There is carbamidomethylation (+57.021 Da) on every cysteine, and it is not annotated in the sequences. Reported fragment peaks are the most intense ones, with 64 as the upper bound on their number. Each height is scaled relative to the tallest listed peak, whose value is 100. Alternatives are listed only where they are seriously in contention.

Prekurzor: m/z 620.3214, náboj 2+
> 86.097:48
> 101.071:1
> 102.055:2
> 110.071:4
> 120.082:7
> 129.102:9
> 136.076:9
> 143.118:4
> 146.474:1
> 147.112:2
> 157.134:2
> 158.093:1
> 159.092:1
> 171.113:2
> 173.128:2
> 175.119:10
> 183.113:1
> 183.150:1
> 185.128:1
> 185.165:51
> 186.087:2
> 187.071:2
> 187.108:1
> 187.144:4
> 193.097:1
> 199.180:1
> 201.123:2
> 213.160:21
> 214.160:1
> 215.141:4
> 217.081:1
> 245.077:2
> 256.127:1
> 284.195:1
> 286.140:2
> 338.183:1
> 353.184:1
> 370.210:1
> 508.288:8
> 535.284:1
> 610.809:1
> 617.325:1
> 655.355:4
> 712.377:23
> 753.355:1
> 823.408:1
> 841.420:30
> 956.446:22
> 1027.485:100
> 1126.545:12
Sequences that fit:
  IVADEGFGLYR 99%
Formula: C57H86N14O17 | Mass error: -1.0 ppm | Explained intensity: 88% | Cleavages seen: 9 of 10 | From protein: Mitochondrial carrier protein (BJF96_g4903, A0A2J8DZE7) | Protein positions: 165-175 | Neutral mass: 1238.628 Da | Stretches of unproven order: G8-L9
Ions assigned:
> 86.097:48 (imm. L/I)
> 101.071:1 (?)
> 102.055:2 (imm. E)
> 110.071:4 (?)
> 120.082:7 (imm. F)
> 129.102:9 (?)
> 136.076:9 (imm. Y)
> 143.118:4 (int(VA-CO))
> 146.474:1 (?)
> 147.112:2 (?)
> 157.134:2 (?)
> 158.093:1 (y1-NH3)
> 159.092:1 (?)
> 171.113:2 (int(VA))
> 173.128:2 (?)
> 175.119:10 (y1)
> 183.113:1 (?)
> 183.150:1 (?)
> 185.128:1 (?)
> 185.165:51 (a2)
> 186.087:2 (?)
> 187.071:2 (int(AD))
> 187.108:1 (?)
> 187.144:4 (?)
> 193.097:1 (?)
> 199.180:1 (?)
> 201.123:2 (?)
> 213.160:21 (b2)
> 214.160:1 (?)
> 215.141:4 (?)
> 217.081:1 (int(DE-CO))
> 245.077:2 (int(DE))
> 256.127:1 (?)
> 284.195:1 (b3)
> 286.140:2 (int(VAD))
> 338.183:1 (y2)
> 353.184:1 (?)
> 370.210:1 (?)
> 508.288:8 (y4)
> 535.284:1 (?)
> 610.809:1 (?)
> 617.325:1 (?)
> 655.355:4 (y5)
> 712.377:23 (y6)
> 753.355:1 (?)
> 823.408:1 (y7-H2O)
> 841.420:30 (y7)
> 956.446:22 (y8)
> 1027.485:100 (y9)
> 1126.545:12 (y10)

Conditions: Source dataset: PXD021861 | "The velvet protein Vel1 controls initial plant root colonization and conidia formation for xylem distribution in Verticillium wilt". Organism(s): Verticillium dahliae JR2. Protease: trypsin. Recorded on Q Exactive HF. Fragments with a clear isotope pattern were recalculated as singly charged ions.